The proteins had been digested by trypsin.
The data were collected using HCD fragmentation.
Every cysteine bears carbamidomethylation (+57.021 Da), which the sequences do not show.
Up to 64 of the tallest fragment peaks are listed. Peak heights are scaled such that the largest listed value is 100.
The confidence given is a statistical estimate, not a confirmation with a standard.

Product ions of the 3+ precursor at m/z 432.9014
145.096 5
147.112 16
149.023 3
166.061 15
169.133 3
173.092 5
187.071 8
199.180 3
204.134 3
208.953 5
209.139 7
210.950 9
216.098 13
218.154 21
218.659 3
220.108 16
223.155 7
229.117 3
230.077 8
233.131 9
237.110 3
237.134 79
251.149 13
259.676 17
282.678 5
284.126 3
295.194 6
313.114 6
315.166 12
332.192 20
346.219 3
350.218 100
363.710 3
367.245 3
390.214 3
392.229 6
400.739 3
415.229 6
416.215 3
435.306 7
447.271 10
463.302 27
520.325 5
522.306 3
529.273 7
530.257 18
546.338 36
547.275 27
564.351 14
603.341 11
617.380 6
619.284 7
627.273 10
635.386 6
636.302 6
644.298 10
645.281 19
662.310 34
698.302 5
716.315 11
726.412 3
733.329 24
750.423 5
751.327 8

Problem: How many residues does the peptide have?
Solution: The peptide is 12 residues long.

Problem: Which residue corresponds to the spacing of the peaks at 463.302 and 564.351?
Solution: Here the gap is 101.049, a match for threonine (T) with its residue mass of 101.048.

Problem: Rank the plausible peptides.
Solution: VHLITADNTNAK (prob. 99%)

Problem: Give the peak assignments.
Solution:
145.10,int TA-CO
147.11,y1
173.09,int TA
187.07,int AD
209.14,a2
216.10,int NT
223.16,int HL-CO
230.08,int DN
237.13,b2
251.15,int HL
282.68,b5++
315.17,y3-NH3
332.19,y3
350.22,b3
415.23,y4-H2O
416.22,y4-NH3
435.31,a4
463.30,b4
529.27,y5-H2O
530.26,y5-NH3
546.34,b5-H2O
564.35,b5
617.38,b6-H2O
635.39,b6
644.30,y6-H2O
645.28,y6-NH3
662.31,y6
716.32,y7-NH3

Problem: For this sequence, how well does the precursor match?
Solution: The calculated m/z is 432.9017, so the error is -0.8 ppm.

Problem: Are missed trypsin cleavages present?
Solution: The peptide contains none.

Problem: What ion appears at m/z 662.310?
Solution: m/z 662.310 is labelled y6, which refers to the last 6 residues (DNTNAK), charge 1+.

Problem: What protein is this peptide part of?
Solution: Uncharacterized protein (B9G79_05575, A0A1Z3N6H8, Bdellovibrio bacteriovorus), residues 136 to 147.